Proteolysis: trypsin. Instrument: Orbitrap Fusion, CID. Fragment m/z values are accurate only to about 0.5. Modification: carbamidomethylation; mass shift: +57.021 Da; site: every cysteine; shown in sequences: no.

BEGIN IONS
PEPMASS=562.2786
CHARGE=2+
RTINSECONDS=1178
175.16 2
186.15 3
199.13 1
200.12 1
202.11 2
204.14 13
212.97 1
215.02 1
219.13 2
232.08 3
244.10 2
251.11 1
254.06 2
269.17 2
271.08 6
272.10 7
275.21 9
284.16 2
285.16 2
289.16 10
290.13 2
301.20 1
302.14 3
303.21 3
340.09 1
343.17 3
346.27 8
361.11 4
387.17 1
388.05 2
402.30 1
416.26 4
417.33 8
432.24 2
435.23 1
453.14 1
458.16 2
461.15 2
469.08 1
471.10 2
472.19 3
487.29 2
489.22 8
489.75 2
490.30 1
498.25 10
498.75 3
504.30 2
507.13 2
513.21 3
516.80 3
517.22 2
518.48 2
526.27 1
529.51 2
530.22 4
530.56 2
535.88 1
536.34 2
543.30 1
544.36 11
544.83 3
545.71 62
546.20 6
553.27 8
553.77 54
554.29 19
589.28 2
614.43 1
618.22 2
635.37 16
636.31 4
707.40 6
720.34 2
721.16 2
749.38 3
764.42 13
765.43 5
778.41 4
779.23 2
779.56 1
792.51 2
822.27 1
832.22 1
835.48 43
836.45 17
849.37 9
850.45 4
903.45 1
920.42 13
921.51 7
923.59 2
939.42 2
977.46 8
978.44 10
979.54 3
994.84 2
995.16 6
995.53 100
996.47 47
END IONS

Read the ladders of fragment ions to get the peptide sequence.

Precursor m/z 562.2786 at 2+ works out to 1122.543 Da neutral mass.

y series read C-terminus first; origin at water plus a proton (19.018):
y2 204.14: +185.12 = a gap consistent with A + N, or G + K/Q
y3 275.21: +71.07 = A
y4 346.27: +71.06 = A
y5 417.33: +71.06 = A
y7 635.37: +218.04 = a gap consistent with A + F, or A + M(+15.99), or M + S
y8 764.42: +129.05 = E
y9 835.48: +71.06 = A
y10 995.53: +160.05 = C(+57.02)
Delta mass, final y ion to intact peptide (MH+): 128.02 = K/Q

b series (read from the N-terminus; start 1.007, a proton):
b2 289.16: +288.15 = a gap consistent with C(+57.02) + K/Q
b4 489.22: +200.06 = a gap consistent with A + E, or L/I + S, or T + V
b6 707.40: +218.18 = a gap consistent with A + F, or A + M(+15.99), or M + S
b7 778.41: +71.01 = A
b8 849.37: +70.96 = A
b9 920.42: +71.05 = A
MH+ less water exceeds the last b ion by 185.12, corresponding to a gap consistent with A + N, or G + K/Q

That gives (K/Q)CAE(218.18 Da)AAA(185.12 Da); these steps do not settle the rest.

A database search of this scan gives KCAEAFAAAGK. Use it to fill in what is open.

AF accounts for the 218.18 gap (calc. 218.106).
GK accounts for the 185.12 gap (calc. 185.116).
Calculated mass 1122.549 Da; observed 1122.543 Da.

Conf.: 0.99
Peak annotations:
  995.53 y10
  553.77 p-H2O 2+
  996.47 y10 13C
  835.48 y9
  836.45 y9 13C
  635.37 y7
  764.42 y8
  204.14 y2
  920.42 b9
  289.16 b2
  498.25 y10 2+
  978.44 y10-NH3
  849.37 b8
  275.21 y3
  417.33 y5
  489.22 b4
  346.27 y4
  921.51 b9 13C
  272.10 b2-NH3
  707.40 b6
  271.08 b2-H2O
  765.43 y8 13C
  850.45 b8 13C
  636.31 y7 13C
  778.41 b7
  186.15 y2-H2O
  343.17 b3-NH3
  979.54 y10-NH3 13C
  472.19 b4-NH3
  779.23 b7 13C